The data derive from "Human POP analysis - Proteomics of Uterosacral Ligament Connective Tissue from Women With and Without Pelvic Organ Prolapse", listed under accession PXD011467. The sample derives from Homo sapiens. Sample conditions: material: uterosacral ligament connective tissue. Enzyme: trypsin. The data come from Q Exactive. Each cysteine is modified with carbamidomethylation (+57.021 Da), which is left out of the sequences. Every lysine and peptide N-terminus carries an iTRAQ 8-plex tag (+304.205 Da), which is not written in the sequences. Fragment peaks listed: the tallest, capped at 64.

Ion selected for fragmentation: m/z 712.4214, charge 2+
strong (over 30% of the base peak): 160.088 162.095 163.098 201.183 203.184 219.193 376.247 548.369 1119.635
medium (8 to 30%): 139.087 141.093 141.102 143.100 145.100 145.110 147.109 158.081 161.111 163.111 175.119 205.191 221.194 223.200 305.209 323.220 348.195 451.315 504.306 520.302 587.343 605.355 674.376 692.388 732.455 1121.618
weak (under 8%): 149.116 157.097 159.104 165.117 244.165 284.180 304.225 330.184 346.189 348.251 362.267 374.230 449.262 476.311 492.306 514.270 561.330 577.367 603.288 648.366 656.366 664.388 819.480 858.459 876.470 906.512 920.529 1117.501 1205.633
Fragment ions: 451.315 is y1 +K; 548.369 is y2 +P; 732.455 is y4 +PS; 819.480 is y5 +S; 920.529 is y6 +T; 376.247 is b1 +A; 504.306 is b2 +Q; 605.355 is b3 +T; 692.388 is b4 +S; 876.470 is b6 +PS; 587.343 is b3-18; 674.376 is b4-18; 858.459 is b6-18; 348.251 is a1; 476.311 is a2; 577.367 is a3; 664.388 is a4; 305.209 is cleaved tag
Candidate: AQTSPSPK
Chance of being right: 99%
PTMs: only the fixed ones
Molecular formula: C48[13C]14H106N16[15N]2O19
Mass error: -0.7 ppm
Bonds covered: 6 of 7
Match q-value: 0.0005
Termini: one end was not made by the enzyme
Stretches of unproven order: P5-S6